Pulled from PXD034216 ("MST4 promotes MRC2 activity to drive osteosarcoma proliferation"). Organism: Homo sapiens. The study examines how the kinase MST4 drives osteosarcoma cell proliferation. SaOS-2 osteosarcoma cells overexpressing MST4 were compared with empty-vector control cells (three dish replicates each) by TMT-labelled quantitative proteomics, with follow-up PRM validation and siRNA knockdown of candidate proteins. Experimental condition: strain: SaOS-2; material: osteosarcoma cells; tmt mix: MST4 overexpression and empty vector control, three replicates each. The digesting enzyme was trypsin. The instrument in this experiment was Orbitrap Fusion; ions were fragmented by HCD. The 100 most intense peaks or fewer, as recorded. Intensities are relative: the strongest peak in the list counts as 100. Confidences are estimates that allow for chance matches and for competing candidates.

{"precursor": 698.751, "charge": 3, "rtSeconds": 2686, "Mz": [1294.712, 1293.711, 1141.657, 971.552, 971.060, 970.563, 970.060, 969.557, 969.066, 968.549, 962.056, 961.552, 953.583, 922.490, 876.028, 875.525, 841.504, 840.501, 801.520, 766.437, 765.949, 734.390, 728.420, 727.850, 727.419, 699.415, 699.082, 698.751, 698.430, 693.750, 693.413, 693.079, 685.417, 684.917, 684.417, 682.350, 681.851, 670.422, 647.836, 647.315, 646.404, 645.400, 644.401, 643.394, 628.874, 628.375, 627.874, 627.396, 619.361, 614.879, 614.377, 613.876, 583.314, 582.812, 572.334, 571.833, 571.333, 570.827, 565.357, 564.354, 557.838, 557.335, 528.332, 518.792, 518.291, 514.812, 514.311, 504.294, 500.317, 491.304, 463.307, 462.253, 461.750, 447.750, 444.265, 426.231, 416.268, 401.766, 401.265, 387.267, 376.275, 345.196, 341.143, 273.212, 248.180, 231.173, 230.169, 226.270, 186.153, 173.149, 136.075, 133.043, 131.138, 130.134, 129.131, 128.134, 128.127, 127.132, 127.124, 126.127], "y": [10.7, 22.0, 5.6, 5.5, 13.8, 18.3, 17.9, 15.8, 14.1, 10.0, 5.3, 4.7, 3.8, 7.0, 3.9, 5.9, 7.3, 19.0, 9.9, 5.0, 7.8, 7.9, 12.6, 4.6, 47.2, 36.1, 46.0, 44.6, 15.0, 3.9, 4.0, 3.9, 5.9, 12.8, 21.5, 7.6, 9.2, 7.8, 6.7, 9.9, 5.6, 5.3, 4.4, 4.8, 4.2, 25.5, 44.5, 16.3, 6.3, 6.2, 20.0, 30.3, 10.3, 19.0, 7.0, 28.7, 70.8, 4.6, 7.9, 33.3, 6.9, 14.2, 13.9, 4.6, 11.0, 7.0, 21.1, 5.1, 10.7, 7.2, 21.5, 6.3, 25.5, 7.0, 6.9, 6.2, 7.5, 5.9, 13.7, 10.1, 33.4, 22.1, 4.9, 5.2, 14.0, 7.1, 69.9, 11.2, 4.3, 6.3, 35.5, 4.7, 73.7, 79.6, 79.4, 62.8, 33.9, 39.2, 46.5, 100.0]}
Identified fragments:
ion	m/z
y1+	376.275
y2+	463.307
y3+	564.354
y4+	727.419
y5+	840.501
y6+	953.583
y9+	1293.711
y11++	875.525
b1+	345.196
b2+	444.265
b3+	801.520
b3++	401.265
b5++	514.311
b6+	1141.657
b6++	571.333
b7++	627.874
b8++	684.417
b9++	765.949
b7-NH3++	619.361
a2+	416.268
parent-NH3+++	693.079
parent+++	698.751
internal-PEN	341.143
imm. Y	136.075
whole tag	230.169
reporter	126.127
reporter	127.124
reporter	127.132
reporter	128.127
reporter	128.134
reporter	129.131
reporter	130.134
reporter	131.138
whole tag iso1	231.173
b3++ iso1	401.766
b5++ iso1	514.812
y3+ iso1	565.357
b6++ iso1	571.833
b6++ iso2	572.334
b7++ iso1	628.375
b7++ iso2	628.874
b8++ iso1	684.917
b8++ iso2	685.417
parent-NH3+++ iso1	693.413
parent-NH3+++ iso2	693.750
parent+++ iso1	699.082
parent+++ iso2	699.415
y4+ iso1	728.420
y5+ iso1	841.504
y11++ iso1	876.028
y9+ iso1	1294.712
Matches:
1. [+229.1629]-DVK[+229.1629]PENLLYTSK[+229.1629] [near certain]
PTMs: a TMT 6/10/11-plex tag on the N-terminus, a TMT 6/10/11-plex tag on K3 and a TMT 6/10/11-plex tag on K12
Chemical formula: C87[13C]12H163N18[15N]3O27
Cleavages seen: 10 of 11
Neutral mass: 2093.231 Da